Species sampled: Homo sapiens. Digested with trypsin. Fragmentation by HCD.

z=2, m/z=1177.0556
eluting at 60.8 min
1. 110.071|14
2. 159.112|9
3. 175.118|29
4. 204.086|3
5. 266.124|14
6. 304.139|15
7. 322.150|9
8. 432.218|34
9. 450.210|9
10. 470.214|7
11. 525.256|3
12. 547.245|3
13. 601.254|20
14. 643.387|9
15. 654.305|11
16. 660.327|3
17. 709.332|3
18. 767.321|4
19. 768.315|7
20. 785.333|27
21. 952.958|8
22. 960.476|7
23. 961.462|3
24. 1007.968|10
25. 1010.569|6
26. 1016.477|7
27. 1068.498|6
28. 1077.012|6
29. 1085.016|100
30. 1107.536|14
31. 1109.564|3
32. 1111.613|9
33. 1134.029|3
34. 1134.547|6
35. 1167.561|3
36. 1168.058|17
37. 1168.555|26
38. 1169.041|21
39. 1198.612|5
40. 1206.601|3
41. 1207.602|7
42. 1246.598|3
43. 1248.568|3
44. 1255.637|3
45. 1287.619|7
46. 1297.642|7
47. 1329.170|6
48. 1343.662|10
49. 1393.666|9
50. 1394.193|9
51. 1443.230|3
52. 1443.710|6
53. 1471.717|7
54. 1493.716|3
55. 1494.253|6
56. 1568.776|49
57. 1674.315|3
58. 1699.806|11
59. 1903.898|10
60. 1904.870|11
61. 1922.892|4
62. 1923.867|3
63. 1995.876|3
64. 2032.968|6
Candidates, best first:
1. SPHQGFMPGAHVFSGGVLDAADR [confident]
Mods: none | Calculated mass: 2352.1069 Da | Error: -4.4 ppm | Cleavages seen: 14 of 22 | Protein match: Acyl-coenzyme A diphosphatase NUDT19 (NUDT19, A8MXV4) | Residues: 50-72 | Organism: Homo sapiens | Observed mass: 2352.097 Da | Order not fixed by the main ion series: S1-P2, G5-F6, G9-A10, S14-V17, A20-D22
Assigned peaks: {"y1": 175.118, "y4": 432.218, "y5": 547.245, "y6": 660.327, "y10": 960.476, "y11": 1107.536, "y12": 1206.601, "y13": 1343.662, "y15": 1471.717, "y16": 1568.776, "y17": 1699.806, "y19": 1903.898, "y20^2": 1016.477, "y21^2": 1085.016, "b3": 322.150, "b4": 450.210, "b6": 654.305, "b7": 785.333, "b12": 1246.598, "b13": 1393.666, "b19^2": 961.462, "y20-NH3^2": 1007.968, "b3-H2O": 304.139, "b7-H2O": 767.321, "b7-NH3": 768.315, "b19-NH3": 1904.870, "b19-NH3^2": 952.958, "parent-H2O^2": 1168.058, "parent-NH3^2": 1168.555, "internal-HQ": 266.124, "internal-HQGF": 470.214, "imm. H": 110.071}